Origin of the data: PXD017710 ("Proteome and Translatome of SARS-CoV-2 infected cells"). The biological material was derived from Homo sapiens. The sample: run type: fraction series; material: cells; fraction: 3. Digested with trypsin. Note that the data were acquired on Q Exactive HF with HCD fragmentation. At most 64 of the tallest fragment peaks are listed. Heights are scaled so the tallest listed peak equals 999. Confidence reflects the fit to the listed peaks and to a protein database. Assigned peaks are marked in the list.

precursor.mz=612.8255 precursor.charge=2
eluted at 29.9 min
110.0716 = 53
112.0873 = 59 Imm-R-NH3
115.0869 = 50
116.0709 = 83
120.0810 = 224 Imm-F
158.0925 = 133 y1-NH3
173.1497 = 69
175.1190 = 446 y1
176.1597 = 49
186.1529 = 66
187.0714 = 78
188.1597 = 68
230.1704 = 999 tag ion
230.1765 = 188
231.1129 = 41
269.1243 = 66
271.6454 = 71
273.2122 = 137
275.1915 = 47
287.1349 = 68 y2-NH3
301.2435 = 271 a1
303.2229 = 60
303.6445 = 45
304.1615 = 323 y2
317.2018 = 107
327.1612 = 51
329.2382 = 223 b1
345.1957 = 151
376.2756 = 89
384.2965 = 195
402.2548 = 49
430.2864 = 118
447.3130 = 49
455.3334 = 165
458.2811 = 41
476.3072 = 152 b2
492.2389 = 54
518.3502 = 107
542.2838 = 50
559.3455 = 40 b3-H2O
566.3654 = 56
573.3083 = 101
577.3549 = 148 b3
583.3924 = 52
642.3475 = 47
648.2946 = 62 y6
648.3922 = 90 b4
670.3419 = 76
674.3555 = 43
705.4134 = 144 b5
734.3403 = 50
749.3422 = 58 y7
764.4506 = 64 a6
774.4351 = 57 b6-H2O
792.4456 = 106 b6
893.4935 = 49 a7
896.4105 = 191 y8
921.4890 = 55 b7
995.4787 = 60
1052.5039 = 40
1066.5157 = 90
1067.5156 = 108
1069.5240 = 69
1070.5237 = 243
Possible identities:
* (tmt)-VFTAGSEER (0.99)
Elemental formula: C50[13C]4H86N13[15N]O18 | Monoisotopic mass: 1223.6349 Da | Error: +1.3 ppm | Cleavages seen: 8 of 8 | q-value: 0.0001 | Protein match: Inactive tyrosine-protein kinase 7 (PTK7, Q13308) | Protein positions: 332-340 | Protein's organism: Homo sapiens